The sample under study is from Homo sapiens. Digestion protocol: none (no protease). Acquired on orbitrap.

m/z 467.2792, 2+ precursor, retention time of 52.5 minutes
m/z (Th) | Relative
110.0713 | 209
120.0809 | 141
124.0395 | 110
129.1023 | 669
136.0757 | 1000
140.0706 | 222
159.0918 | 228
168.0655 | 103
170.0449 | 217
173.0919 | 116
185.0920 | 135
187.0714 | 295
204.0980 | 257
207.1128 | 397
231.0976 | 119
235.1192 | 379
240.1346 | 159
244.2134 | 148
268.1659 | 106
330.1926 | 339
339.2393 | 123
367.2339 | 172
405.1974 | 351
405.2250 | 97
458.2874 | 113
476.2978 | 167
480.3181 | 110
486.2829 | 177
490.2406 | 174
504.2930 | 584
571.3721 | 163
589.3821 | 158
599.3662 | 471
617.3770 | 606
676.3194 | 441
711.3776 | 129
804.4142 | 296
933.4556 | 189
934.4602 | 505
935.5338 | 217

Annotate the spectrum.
{"204.0980": "y2 +NA", "235.1192": "b2 +HP", "405.2250": "b4 +IG", "504.2930": "b5 +V", "617.3770": "b6 +L", "187.0714": "y2-NH3", "330.1926": "b3-H2O", "486.2829": "b5-H2O", "599.3662": "b6-H2O", "476.2978": "a5", "589.3821": "a6", "268.1659": "int(PIG)", "367.2339": "int(PIGV)", "480.3181": "int(PIGVL)", "110.0713": "Imm-H"}

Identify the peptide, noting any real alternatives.
1. HPIGVLLNA, confident, 99%
Likely co-fragmented peptide: TEAYEKWREW [z=3] - b2 231.0976, y3 490.2406, y4 676.3194, y5 804.4142, y6 933.4556